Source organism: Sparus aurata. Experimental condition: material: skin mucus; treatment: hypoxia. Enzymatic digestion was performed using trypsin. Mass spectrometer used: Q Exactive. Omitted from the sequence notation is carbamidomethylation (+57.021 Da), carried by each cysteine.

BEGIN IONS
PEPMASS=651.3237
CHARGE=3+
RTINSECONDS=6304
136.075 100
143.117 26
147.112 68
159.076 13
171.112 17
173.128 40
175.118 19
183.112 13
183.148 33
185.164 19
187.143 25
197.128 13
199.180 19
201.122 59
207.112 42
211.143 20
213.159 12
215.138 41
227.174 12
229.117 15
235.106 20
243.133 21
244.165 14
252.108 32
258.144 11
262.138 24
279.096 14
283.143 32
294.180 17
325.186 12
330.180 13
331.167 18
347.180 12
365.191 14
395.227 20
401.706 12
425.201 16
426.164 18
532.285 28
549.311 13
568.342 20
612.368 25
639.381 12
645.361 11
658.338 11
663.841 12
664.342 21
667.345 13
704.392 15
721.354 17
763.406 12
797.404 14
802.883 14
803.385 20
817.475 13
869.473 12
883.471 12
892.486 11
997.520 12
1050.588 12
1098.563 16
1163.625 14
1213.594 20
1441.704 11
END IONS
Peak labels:
- 147.112: y1
- 294.180: y2
- 395.227: y3
- 532.285: y4
- 883.471: y7
- 997.520: y8
- 1098.563: y9
- 1213.594: y10
- 663.841: y11²⁺
- 1441.704: y12
- 721.354: y12²⁺
- 802.883: y13²⁺
- 201.122: b2
- 183.112: b2-H2O
- 330.180: b3-H2O
- 173.128: a2
- 426.164: int(FYD)
- 136.075: imm Y
- 803.385: y13²⁺ 13C
Putative peptide: LSFYDLDTNTHIHTFK
Estimated confidence: 99%
PTMs: none
Elemental formula: C90H130N22O27
Intensity explained: 39%
Cleavages seen: 12 of 15
Order not fixed by the main ion series: L1-S2, T10-I12